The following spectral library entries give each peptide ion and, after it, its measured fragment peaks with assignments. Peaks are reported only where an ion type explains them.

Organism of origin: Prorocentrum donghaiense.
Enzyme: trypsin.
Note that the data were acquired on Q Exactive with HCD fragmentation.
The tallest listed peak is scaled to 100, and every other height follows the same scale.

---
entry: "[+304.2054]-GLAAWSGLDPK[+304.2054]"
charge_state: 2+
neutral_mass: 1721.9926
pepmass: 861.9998
masses: [159.092,305.208,362.230,447.320,451.314,475.314,518.357,530.356,546.353,548.367,589.397,617.387,803.471,890.496,920.523,947.522,1060.602,1175.631]
heights: [3,13,20,13,16,19,3,2,26,100,5,27,9,6,2,5,2,29]
ann: ["W immonium","whole tag","b1","a2","y1","b2","a3","y2-H2O","b3","y2","a4","b4","b5","b6","y6","b7","b8","b9"]
Probability: 99%